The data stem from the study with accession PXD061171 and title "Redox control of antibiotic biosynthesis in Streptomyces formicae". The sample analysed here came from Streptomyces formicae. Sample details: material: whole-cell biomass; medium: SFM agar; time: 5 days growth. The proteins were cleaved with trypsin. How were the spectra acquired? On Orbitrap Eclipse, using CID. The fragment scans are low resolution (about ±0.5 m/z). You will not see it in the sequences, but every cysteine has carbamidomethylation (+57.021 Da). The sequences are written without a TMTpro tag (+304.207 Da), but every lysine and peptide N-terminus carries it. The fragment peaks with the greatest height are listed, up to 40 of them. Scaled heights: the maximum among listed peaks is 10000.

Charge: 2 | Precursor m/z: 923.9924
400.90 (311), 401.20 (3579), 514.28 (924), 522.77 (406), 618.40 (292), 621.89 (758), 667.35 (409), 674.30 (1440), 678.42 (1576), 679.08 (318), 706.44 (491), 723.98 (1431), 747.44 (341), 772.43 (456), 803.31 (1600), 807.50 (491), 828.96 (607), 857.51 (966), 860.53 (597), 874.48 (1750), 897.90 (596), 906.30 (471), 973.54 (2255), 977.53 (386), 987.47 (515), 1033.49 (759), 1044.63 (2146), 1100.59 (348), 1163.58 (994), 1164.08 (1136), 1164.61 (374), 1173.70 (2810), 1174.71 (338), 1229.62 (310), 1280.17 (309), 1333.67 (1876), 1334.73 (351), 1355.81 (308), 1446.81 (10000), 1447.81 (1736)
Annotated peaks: y4 at 401.20, y5 at 514.28, y6 at 674.30, y7 at 803.31, y8 at 874.48, y9 at 987.47, y10 at 1100.59, y11 at 1229.62, b3 at 618.40, b4 at 747.44, b5 at 860.53, b6 at 973.54, b7 at 1044.63, b8 at 1173.70, b9 at 1333.67, b10 at 1446.81, b8 M+1 at 1174.71, b9 M+1 at 1334.73, b10 M+1 at 1447.81
Shortlist:
1) DVVELLAECLPLGD (high)
PTMs: only the fixed ones
Calculated mass: 1845.9719 Da
Cleavages seen: 8 of 13
Protein's organism: Streptomyces formicae
Precursor neutral mass: 1845.970 Da